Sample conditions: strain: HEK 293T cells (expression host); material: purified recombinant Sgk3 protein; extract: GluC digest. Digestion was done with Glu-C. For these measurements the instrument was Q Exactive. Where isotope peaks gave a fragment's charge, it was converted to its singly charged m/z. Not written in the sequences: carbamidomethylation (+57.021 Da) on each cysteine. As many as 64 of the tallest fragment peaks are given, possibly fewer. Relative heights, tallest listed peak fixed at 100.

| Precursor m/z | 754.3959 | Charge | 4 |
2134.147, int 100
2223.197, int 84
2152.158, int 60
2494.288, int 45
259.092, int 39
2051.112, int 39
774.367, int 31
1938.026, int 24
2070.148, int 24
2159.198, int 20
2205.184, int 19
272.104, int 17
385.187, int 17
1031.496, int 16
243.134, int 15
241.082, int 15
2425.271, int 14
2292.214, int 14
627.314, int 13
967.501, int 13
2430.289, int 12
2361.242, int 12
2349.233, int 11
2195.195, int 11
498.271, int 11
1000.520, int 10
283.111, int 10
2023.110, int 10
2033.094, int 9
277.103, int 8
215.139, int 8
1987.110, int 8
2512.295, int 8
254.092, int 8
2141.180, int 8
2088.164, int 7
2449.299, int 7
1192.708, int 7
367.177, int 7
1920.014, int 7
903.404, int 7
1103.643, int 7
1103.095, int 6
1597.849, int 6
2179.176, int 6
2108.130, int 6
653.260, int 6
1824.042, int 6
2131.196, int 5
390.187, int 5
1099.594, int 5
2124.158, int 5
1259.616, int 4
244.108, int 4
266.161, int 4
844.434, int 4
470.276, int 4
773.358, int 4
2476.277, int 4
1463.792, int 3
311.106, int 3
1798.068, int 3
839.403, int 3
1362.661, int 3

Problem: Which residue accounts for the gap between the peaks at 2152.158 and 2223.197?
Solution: Between the peaks lies a gap of 71.039, matching alanine (A), for which the residue mass is 71.037.

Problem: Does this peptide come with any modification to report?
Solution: Yes, as follows: oxidation on M1 and oxidation on W21.

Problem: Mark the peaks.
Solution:
- y2 +EE, 277.103
- y3 +L, 390.187
- b2 +M(ox)Y, 311.106
- b5 +DNI, 653.260
- b7 +LH, 903.404
- b8 +K, 1031.496
- b13, 1597.849
- b17, 1938.026
- b18 +L, 2051.112
- b19 +T, 2152.158
- b20 +A, 2223.197
- b21 +W(ox), 2425.271
- b22 +S, 2512.295
- y2-H2O, 259.092
- y6-H2O, 774.367
- b7-CH4SO, 839.403
- b8-CH4SO, 967.501
- b17-H2O, 1920.014
- b18-CH4SO, 1987.110
- b18-H2O, 2033.094
- b19-CH4SO, 2088.164
- b19-H2O, 2134.147
- b20-CH4SO, 2159.198
- b20-H2O, 2205.184
- b20-H2O^2, 1103.095
- b22-H2O, 2494.288
- a2, 283.111
- a18, 2023.110
- a19, 2124.158
- a20, 2195.195
- int LT, 215.139
- int LE, 243.134
- int HK, 266.161

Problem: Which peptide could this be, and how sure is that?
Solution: M(ox)YDNILHKPLSLRPGVSLTAW(ox)SILEE, probability 85%

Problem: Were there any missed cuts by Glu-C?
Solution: The number of missed sites is 1: after E25.

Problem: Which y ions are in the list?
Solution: y2 and y3.